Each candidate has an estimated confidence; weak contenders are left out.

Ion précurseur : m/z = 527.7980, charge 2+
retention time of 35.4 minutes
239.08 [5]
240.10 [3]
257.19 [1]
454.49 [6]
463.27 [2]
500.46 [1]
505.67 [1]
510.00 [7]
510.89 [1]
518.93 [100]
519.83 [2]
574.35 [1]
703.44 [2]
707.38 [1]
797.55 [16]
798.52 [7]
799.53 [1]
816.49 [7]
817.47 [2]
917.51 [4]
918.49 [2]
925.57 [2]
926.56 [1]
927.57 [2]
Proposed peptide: HTLEILNSK
Confidence: 99%
PTMs: none | Formula: C46H79N13O15 | Explained intensity: 69% | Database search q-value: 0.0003 | Measured neutral mass: 1053.581 Da | Order not fixed by the main ion series: L3-L6, N7-K9
Peak assignments: precursor-H2O^2+ (518.93), y7 (816.49), b2 (239.08), y8 (917.51), y7 isotope (817.47), y8 isotope (918.49), b4-H2O (463.27), b6 (707.38)

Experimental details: The sample is from Clostridioides difficile 050-P50-2011. Experimental condition: material: cells (cytoplasmic proteome); genotype: wild type; treatment: low iron; dose: 0.2 µM iron; time: exponential growth phase; medium: Clostridium difficile minimal medium (CDMM). Digest: trypsin. Instrument used: LTQ Orbitrap Elite. Fragmentation used: CID. The fragment scans are low resolution (about ±0.5 m/z).